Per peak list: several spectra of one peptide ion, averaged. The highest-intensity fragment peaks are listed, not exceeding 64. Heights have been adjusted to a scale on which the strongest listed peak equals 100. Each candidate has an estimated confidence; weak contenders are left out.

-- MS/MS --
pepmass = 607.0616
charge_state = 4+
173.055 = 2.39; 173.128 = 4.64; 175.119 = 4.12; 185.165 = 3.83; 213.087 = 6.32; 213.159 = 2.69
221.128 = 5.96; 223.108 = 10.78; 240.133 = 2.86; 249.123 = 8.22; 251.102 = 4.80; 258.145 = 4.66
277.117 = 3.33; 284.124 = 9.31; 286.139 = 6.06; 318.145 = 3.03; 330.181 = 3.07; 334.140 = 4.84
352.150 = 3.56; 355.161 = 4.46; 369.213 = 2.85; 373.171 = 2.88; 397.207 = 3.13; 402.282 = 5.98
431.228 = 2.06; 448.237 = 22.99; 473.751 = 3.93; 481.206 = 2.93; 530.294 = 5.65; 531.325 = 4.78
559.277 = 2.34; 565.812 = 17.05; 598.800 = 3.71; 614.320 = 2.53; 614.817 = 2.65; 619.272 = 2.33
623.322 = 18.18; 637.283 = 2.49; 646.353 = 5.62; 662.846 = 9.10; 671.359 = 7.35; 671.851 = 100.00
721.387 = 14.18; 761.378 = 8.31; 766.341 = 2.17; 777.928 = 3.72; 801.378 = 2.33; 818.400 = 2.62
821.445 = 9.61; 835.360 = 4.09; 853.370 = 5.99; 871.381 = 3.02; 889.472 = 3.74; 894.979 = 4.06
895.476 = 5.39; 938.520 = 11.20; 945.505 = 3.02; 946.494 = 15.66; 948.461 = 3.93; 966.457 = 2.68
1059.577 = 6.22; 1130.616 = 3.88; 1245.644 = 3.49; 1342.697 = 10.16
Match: DGISYTFSIVPN(deam)ALGKDDEVRK
Reliability: firm, 99%
Mods: deamidation on N12 | Chemical formula: C107H169N27O37 | Theoretical neutral mass: 2424.2173 Da | Explained intensity: 86% | Bonds covered: 18 of 21 | Protein: Formate acetyltransferase 1 (pflB, P09373) | Protein positions: 662-683 | Species: Escherichia coli
What each peak is:
| m/z | ion |
|---|---|
| 671.851 | y12^2 |
| 448.237 | y12^3 |
| 623.322 | y11^2 |
| 565.812 | y10^2 |
| 946.494 | y8 |
| 721.387 | y13^2 |
| 223.108 | SY-28 internal |
| 1342.697 | y12 |
| 821.445 | y15^2 |
| 284.124 | PN(deam)A internal |
| 662.846 | y12-18^2 |
| 761.378 | y6 |
| 249.123 | TF internal |
| 213.087 | PN(deam) internal |
| 1059.577 | y9 |
| 286.139 | b3 |
| 853.370 | b8-18 |
| 402.282 | y3 |
| 221.128 | TF-28 internal |
| 530.294 | y9^2 |
| 646.353 | y5 |
| 895.476 | y16^2 M+1 |
| 334.140 | SYT-18 internal |
| 251.102 | SY internal |
| 531.325 | y4 |
| 258.145 | a3 |
| 355.161 | b4-18 |
| 894.979 | y16^2 |
| 473.751 | y8^2 |
| 1130.616 | y10 |
| 185.165 | IV-28 internal |
| 889.472 | y7 |
| 777.928 | y14^2 |
| 352.150 | SYT internal |
| 1245.644 | y11 |
| 397.207 | PN(deam)AL internal |
| 945.505 | y17^2 |
| 871.381 | b8 |
| 373.171 | b4 |
| 213.159 | IV internal |
| 966.457 | b9-18 |
| 614.817 | y11-17^2 |
| 614.320 | y11-18^2 |
| 637.283 | b6 |
| 173.055 | b2 |
| 619.272 | b6-18 |
| 766.341 | b7-18 |

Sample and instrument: The material is from Escherichia coli. Which fragmentation method? HCD.